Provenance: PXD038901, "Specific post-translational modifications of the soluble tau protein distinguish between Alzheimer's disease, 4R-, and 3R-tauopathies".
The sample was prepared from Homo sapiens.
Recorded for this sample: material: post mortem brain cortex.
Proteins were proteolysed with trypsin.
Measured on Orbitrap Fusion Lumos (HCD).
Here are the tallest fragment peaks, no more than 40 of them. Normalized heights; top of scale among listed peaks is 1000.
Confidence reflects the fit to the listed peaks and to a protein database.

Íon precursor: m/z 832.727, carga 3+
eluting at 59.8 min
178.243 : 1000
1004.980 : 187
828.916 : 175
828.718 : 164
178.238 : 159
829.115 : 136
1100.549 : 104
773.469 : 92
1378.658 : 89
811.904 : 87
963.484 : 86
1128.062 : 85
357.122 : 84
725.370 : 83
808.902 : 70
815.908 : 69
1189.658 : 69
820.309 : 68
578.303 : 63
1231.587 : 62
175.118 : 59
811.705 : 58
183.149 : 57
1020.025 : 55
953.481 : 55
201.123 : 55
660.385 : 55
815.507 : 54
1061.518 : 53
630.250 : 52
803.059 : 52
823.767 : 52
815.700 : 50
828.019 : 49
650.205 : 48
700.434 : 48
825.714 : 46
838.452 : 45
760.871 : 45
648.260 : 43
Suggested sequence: [+42.0106]-MNSLSEANTKFMFDLFQQFR (very strong, 99%)
Elemental formula: C112H166N28O33S2
Cleavages seen: 10 of 19
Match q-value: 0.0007
Peak annotations:
y1	175.118
b3-H2O	357.122
y4	578.303
y5	725.370
y6	838.452
y7	953.481
y16 2+	1004.980
y17 2+	1061.518
y8	1100.549
y9	1231.587
y10	1378.658